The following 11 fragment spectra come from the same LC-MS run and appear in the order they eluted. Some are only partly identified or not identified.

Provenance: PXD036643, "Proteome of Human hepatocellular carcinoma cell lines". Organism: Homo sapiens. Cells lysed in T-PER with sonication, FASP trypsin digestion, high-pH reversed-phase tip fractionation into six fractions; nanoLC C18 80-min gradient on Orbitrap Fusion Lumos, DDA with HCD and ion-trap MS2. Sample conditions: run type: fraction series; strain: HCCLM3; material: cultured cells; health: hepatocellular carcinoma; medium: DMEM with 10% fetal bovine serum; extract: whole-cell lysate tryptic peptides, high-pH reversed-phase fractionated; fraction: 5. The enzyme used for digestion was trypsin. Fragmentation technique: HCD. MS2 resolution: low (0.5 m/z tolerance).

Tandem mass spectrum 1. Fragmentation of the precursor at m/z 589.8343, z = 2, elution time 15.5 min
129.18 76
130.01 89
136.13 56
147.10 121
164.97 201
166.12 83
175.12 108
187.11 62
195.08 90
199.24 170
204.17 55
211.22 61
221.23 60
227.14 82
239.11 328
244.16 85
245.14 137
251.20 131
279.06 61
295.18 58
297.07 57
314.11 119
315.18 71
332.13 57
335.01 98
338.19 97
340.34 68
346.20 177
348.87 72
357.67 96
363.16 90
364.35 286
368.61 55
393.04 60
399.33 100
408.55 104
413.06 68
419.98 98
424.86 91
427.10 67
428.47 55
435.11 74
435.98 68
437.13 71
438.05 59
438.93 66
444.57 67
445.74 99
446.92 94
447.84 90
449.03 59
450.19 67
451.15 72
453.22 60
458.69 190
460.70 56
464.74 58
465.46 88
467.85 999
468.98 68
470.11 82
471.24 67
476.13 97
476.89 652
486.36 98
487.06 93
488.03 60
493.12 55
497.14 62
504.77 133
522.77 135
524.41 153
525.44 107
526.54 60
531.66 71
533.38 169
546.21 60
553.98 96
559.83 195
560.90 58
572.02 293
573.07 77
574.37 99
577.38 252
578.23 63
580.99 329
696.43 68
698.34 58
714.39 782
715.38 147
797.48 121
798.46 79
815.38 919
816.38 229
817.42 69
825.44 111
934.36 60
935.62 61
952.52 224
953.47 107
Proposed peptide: LLHTHTITSR
Estimated probability: 99%
Modifications: none; Backbone bonds with an ion: 8 of 9; From protein: Stalled ribosome sensor GCN1 (GCN1, Q92616); Protein positions: 953-962; Observed mass: 1177.654 Da
Interpreted peaks: y1 = 175.12 | a2 = 199.24 | b2 = 227.14 | y2-H2O = 244.16 | y2-NH3 = 245.14 | b3-H2O or y3-NH3 = 346.20 | y6++ = 357.67 | y3 = 363.16 | b3 = 364.35 | b4 = 465.46 | y8-H2O++ = 467.85 | y4 = 476.13 | y8++ = 476.89 | y9++ = 533.38 | y5 = 577.38 | y5 M+1 = 578.23 | p-H2O++ = 580.99 | y6-H2O = 696.43 | y6 = 714.39 | y6 M+1 = 715.38 | y7-H2O = 797.48 | y7 = 815.38 | y8 = 952.52 | y8 M+1 = 953.47

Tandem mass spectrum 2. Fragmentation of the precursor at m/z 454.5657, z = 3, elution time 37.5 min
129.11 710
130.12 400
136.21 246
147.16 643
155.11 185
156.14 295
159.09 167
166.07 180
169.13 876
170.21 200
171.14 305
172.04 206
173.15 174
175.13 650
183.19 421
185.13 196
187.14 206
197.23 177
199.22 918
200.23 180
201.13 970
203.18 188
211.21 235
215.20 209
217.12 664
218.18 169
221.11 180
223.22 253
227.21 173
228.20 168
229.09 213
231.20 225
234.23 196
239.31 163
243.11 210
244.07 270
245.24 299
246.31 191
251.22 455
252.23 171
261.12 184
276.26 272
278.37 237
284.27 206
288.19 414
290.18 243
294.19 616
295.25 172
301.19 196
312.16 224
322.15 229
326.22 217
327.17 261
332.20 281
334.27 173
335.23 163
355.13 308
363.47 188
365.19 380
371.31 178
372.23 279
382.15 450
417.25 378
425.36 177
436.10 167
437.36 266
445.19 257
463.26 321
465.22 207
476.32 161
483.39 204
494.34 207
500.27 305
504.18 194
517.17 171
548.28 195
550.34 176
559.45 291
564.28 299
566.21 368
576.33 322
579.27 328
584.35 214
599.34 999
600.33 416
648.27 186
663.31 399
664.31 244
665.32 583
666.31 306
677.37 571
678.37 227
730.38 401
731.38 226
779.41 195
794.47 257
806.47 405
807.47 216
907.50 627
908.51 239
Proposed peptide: MLHTTLGNEAFK
Estimated probability: 99%
Modifications: none; Backbone bonds with an ion: 8 of 11; From protein: Tudor domain-containing protein 7 (TDRD7, Q8NHU6); Protein positions: 162-173; Observed mass: 1360.675 Da
Interpreted peaks: y1-H2O = 129.11 | y1 = 147.16 | a2 = 217.12 | y2 = 294.19 | y3 = 365.19 | b3 = 382.15 | b4-H2O = 465.22 | y4 = 494.34 | y10++ = 559.45 | b5 = 584.35 | y6 = 665.32 | y6 M+1 = 666.31

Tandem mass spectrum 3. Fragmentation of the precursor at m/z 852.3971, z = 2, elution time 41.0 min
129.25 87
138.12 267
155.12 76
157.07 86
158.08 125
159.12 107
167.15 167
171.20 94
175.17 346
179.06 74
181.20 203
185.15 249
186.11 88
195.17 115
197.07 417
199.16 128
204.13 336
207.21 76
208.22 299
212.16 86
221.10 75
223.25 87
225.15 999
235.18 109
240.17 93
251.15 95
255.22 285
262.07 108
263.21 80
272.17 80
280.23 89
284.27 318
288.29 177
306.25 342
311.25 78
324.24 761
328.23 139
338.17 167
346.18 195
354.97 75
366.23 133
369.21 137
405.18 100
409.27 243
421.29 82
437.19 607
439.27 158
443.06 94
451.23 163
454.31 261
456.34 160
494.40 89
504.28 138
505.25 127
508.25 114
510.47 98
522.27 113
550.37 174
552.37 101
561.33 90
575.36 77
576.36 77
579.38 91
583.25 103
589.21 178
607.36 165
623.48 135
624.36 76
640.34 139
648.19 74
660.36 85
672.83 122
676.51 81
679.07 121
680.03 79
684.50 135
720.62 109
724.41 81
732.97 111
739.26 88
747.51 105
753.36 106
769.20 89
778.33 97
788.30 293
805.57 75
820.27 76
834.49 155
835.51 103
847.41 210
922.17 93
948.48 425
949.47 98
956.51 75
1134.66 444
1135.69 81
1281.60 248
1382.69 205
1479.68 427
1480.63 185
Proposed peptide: SHPTFWTYTEAAHR
Estimated probability: 99%
Modifications: none; Backbone bonds with an ion: 10 of 13; From protein: Helicase SRCAP (SRCAP, Q6ZRS2); Protein positions: 1944-1957; Observed mass: 1702.780 Da
Interpreted peaks: y1-H2O = 157.07 | y1-NH3 = 158.08 | Imm-W = 159.12 | y1 = 175.17 | a2 = 197.07 | b2-H2O = 207.21 | b2 = 225.15 | y3-NH3 = 366.23 | b4-H2O = 405.18 | y4 = 454.31 | b5-H2O = 552.37 | y5 = 583.25 | y6 = 684.50 | y7 = 847.41 | y8 = 948.48 | y8 M+1 = 949.47 | y9 = 1134.66 | y9 M+1 = 1135.69 | y10 = 1281.60 | y11 = 1382.69 | y12 = 1479.68 | y12 M+1 = 1480.63

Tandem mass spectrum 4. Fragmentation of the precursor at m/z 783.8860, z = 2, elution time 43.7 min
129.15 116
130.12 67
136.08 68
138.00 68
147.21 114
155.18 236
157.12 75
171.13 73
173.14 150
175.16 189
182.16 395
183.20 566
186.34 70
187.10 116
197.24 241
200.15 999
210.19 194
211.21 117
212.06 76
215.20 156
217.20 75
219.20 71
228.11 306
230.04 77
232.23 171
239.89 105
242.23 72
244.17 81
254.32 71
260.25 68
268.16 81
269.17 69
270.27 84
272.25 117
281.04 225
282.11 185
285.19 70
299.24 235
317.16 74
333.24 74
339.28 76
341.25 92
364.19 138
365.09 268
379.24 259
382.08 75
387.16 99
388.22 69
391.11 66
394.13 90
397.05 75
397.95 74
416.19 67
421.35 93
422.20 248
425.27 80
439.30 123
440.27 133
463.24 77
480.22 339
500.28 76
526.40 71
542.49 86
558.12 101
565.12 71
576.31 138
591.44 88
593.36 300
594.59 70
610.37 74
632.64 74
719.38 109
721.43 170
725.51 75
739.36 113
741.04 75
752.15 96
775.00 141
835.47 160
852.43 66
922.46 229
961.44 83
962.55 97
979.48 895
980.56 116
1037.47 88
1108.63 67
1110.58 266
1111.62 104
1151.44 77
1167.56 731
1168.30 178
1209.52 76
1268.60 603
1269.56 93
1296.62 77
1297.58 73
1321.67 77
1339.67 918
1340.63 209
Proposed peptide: QVATGMGSNQITFGR
Estimated probability: 99%
Modifications: none; Backbone bonds with an ion: 13 of 14; From protein: Epsin-2 (EPN2, O95208); Protein positions: 156-170; Observed mass: 1565.757 Da
Interpreted peaks: y1-H2O = 157.12 | y1 = 175.16 | a2 = 200.15 | b2-H2O = 210.19 | y2-NH3 = 215.20 | b2 = 228.11 | y2 = 232.23 | b3 = 299.24 | y3 = 379.24 | b5-H2O = 439.30 | b5-NH3 = 440.27 | y4-NH3 = 463.24 | y4 = 480.22 | y5-NH3 = 576.31 | y5 = 593.36 | y6 = 721.43 | p-H2O++ = 775.00 | y7 = 835.47 | y8 = 922.46 | y9 = 979.48 | y9 M+1 = 980.56 | y10 = 1110.58 | y10 M+1 = 1111.62 | y11 = 1167.56 | y12 = 1268.60 | y12 M+1 = 1269.56 | y13-H2O = 1321.67 | y13 = 1339.67 | y13 M+1 = 1340.63

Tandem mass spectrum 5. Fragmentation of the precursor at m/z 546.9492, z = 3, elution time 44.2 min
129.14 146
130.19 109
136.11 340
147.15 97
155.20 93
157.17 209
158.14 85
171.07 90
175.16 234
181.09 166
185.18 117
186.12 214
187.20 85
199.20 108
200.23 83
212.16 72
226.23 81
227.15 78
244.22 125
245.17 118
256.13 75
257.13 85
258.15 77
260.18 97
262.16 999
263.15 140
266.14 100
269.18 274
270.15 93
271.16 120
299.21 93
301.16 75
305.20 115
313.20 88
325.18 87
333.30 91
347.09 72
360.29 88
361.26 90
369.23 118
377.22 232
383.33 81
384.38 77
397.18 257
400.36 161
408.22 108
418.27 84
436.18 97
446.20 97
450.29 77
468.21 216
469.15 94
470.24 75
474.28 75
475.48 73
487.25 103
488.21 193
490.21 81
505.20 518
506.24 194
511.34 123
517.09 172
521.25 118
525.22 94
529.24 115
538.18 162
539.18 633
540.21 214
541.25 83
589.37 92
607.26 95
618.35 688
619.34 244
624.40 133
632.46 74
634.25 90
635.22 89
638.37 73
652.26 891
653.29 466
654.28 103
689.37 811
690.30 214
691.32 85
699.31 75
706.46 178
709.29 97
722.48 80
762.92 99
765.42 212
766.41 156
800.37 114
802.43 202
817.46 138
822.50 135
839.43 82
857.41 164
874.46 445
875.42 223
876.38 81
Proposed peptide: MHQAALLGQALQDSR
Estimated probability: 99%
Modifications: none; Backbone bonds with an ion: 13 of 14; From protein: Thioredoxin reductase 1, cytoplasmic (TXNRD1, Q16881); Protein positions: 220-234; Observed mass: 1637.826 Da
Interpreted peaks: y1 = 175.16 | b3++ = 199.20 | y2 = 262.16 | b2 = 269.18 | a3 = 369.23 | y3 = 377.22 | b7++ = 383.33 | b3 = 397.18 | b4-H2O = 450.29 | b4 = 468.21 | y4-H2O = 487.25 | y4-NH3 = 488.21 | y4 = 505.20 | y4 M+1 = 506.24 | b5-H2O = 521.25 | b5 = 539.18 | b5 M+1 = 540.21 | y5 = 618.35 | y5 M+1 = 619.34 | b6 = 652.26 | b6 M+1 = 653.29 | y6 = 689.37 | y6 M+1 = 690.30 | b7 = 765.42 | y7 = 817.46 | b8 = 822.50 | y8 = 874.46 | y8 M+1 = 875.42

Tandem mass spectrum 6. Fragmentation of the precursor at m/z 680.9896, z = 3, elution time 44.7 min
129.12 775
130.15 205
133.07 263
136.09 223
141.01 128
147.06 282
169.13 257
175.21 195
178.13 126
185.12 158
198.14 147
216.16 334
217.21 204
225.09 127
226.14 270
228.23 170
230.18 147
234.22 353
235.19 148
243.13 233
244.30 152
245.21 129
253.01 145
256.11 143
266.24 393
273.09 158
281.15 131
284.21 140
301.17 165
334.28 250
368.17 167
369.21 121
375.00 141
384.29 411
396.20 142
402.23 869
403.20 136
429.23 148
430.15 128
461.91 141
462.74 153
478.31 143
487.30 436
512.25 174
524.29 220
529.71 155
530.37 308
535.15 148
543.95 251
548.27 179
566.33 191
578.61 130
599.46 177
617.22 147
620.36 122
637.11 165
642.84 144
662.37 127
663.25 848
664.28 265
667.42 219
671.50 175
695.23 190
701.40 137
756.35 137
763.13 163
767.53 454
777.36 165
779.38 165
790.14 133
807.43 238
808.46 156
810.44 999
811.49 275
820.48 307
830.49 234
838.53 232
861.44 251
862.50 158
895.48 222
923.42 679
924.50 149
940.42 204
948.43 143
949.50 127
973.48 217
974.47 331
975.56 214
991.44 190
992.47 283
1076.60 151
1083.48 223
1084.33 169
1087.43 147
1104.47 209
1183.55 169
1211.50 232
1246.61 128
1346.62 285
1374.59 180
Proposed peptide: DERFDFLC[+57.0215]QYHKPASK
Estimated probability: 99%
Modifications: carbamidomethylation on C8; Backbone bonds with an ion: 11 of 15; From protein: Obg-like ATPase 1 (OLA1, Q9NTK5); Protein positions: 68-83; Observed mass: 2039.947 Da
Interpreted peaks: y1-H2O = 129.12 | Imm-Y = 136.09 | y1 = 147.06 | y2-H2O = 216.16 | y2 = 234.22 | y4 = 402.23 | y4 M+1 = 403.20 | y5 = 530.37 | b4 = 548.27 | b5 = 663.25 | b5 M+1 = 664.28 | y6 = 667.42 | b11++ = 756.35 | b6 = 810.44 | b6 M+1 = 811.49 | b12++ = 820.48 | y7 = 830.49 | b7 = 923.42 | b7 M+1 = 924.50 | b8 = 1083.48 | b8 M+1 = 1084.33 | b9 = 1211.50 | b10 = 1374.59

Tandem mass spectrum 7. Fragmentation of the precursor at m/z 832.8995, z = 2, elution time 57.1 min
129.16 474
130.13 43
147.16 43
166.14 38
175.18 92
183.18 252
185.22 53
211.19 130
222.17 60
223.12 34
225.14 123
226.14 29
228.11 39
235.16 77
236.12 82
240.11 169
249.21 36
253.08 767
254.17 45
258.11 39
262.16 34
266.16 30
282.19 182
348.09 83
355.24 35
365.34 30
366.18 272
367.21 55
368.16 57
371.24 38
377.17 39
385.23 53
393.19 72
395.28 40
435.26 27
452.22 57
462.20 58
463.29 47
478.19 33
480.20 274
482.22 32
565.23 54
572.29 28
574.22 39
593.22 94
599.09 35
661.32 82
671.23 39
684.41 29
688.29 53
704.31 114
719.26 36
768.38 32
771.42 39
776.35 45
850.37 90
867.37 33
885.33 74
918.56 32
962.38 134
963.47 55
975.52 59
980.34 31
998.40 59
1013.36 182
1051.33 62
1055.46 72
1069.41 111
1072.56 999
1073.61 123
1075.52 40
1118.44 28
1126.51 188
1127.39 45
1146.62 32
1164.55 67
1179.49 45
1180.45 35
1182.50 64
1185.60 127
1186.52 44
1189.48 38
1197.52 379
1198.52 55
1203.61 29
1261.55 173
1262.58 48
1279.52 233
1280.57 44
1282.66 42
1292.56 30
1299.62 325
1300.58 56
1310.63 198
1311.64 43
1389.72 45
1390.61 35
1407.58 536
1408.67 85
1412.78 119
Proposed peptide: unknown
Observed mass: 1663.784 Da

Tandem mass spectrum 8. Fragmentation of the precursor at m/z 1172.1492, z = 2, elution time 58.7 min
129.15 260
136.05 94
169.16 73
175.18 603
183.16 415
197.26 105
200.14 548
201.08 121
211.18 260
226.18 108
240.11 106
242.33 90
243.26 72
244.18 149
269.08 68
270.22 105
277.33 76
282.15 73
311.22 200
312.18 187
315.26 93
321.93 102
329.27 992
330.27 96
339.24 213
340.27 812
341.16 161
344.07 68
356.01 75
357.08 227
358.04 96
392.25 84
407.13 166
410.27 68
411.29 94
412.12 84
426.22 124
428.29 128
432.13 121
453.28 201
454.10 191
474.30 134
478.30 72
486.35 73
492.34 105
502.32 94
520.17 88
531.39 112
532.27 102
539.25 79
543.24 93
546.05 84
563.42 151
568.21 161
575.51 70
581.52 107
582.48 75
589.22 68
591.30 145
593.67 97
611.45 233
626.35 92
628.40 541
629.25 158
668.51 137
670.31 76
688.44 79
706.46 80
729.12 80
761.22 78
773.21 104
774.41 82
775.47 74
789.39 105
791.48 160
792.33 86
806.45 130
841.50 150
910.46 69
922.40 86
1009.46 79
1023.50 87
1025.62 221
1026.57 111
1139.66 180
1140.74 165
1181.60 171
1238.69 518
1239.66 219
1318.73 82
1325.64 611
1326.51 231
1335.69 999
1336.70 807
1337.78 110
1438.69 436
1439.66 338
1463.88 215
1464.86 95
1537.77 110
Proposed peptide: AQEVPIEIKPVNPSPLSQLQR
Estimated probability: 99%
Modifications: none; Backbone bonds with an ion: 10 of 20; From protein: Acyl-coenzyme A thioesterase 8 (ACOT8, O14734); Protein positions: 180-200; Observed mass: 2342.284 Da
Interpreted peaks: y1 = 175.18 | b2-NH3 = 183.16 | b2 = 200.14 | b3-H2O = 311.22 | b3 = 329.27 | b4-H2O = 410.27 | b4-NH3 = 411.29 | b4 = 428.29 | y12++ = 668.51 | y7 = 841.50 | y8-H2O = 910.46 | y9 = 1025.62 | y9 M+1 = 1026.57 | y10 = 1139.66 | y11 = 1238.69 | y11 M+1 = 1239.66 | b12 = 1318.73 | y12 = 1335.69 | y12 M+1 = 1336.70 | y13 = 1463.88 | y13 M+1 = 1464.86

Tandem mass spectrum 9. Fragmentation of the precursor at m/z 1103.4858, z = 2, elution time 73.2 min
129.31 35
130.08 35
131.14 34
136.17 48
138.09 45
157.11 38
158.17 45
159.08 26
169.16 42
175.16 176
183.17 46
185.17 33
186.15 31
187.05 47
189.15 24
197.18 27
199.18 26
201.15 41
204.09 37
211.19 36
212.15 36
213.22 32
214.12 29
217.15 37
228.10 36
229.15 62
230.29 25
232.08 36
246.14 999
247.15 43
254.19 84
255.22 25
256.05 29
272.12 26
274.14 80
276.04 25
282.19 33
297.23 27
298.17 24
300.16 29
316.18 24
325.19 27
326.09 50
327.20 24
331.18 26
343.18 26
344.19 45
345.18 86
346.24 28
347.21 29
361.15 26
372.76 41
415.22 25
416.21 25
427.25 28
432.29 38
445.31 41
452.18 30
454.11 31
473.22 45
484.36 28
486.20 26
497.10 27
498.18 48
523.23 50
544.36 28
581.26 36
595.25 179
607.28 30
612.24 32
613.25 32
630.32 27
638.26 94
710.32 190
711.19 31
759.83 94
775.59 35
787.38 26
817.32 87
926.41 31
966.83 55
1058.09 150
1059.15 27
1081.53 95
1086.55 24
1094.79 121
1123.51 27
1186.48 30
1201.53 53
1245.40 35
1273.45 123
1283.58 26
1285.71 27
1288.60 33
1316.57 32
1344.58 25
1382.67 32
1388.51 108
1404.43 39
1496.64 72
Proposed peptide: IC[+57.0215]ALDDNVC[+57.0215]MAFAGLTADAR and a sodium ion in place of a proton (+21.982 Da), position not fixed by the fragments
Estimated probability: 90%
From protein: Proteasome subunit alpha type-7 (PSMA7, O14818); Protein positions: 62-81; Observed mass: 2204.957 Da
Interpreted peaks: y1-H2O = 157.11 | y1-NH3 = 158.17 | y1 = 175.16 | y2-NH3 = 229.15 | y2 or a2 = 246.14 | b2-H2O = 256.05 | b2 = 274.14 | y3-H2O = 343.18 | y3-NH3 = 344.19 | b3 = 345.18 | y3 = 361.15 | y4-NH3 = 415.22 | y4 = 432.29 | b5 = 595.25 | b6 = 710.32 | b6 M+1 = 711.19 | p-H2O++ = 1094.79 | y11 = 1123.51 | a10 = 1186.48 | y12 = 1283.58 | y13 = 1382.67 | y14 = 1496.64

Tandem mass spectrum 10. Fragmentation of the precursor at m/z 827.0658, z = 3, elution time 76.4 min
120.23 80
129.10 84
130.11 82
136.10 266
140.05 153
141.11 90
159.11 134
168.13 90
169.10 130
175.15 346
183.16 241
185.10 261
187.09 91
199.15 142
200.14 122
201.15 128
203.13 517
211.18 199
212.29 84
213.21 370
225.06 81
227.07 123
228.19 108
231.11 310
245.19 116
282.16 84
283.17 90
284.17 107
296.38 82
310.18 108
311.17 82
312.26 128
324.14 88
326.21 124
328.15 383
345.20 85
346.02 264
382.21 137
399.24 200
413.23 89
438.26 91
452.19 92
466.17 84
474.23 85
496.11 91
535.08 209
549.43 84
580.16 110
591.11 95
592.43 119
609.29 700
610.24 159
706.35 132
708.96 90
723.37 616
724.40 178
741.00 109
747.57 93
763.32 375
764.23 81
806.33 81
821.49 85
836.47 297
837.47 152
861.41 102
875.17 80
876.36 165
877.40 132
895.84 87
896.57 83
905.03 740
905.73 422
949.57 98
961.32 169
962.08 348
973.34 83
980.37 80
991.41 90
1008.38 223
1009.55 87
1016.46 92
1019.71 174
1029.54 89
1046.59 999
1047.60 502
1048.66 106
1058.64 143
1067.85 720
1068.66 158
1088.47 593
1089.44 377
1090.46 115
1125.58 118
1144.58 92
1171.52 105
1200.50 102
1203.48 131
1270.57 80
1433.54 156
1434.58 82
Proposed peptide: TEDPDLPAFYFDPLINPISHR and a sodium ion in place of a proton (+21.982 Da), position not fixed by the fragments
Estimated probability: 90%
From protein: Pre-mRNA-processing-splicing factor 8 (PRPF8, Q6P2Q9); Protein positions: 342-362; Observed mass: 2478.176 Da
Interpreted peaks: Imm-F = 120.23 | Imm-Y = 136.10 | y1 = 175.15 | a2 = 203.13 | b2 = 231.11 | y2 = 312.26 | b3-H2O = 328.15 | b3 = 346.02 | y3 = 399.24 | b5 = 580.16 | y5 = 609.29 | y5 M+1 = 610.24 | y6 = 723.37 | y6 M+1 = 724.40 | y7 = 836.47 | y7 M+1 = 837.47 | b8 = 861.41 | y8 = 949.57 | a9 = 980.37 | b9 = 1008.38 | b9 M+1 = 1009.55 | y9-NH3 = 1029.54 | y9 = 1046.59 | y9 M+1 = 1047.60 | y18++ = 1067.85 | b10 = 1171.52 | b12 = 1433.54 | b12 M+1 = 1434.58

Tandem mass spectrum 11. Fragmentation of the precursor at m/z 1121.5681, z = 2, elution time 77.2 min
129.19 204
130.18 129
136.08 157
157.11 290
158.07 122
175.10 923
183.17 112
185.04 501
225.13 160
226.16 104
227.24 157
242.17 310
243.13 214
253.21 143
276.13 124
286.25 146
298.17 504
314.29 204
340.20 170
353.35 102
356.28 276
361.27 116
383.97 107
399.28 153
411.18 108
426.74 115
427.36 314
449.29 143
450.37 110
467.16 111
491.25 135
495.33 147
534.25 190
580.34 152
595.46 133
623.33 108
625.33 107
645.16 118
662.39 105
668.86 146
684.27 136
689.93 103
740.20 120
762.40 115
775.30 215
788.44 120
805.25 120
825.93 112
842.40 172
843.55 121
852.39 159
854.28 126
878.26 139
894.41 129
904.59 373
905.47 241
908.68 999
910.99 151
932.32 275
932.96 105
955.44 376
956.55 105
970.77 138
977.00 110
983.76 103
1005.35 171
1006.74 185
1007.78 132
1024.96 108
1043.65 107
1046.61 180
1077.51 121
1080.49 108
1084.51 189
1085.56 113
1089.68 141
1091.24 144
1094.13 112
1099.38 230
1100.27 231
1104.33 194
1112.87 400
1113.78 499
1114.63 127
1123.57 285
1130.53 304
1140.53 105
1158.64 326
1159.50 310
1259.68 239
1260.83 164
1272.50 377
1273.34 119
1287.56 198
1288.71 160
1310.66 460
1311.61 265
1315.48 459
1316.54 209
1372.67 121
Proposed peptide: none found
Observed mass: 2241.122 Da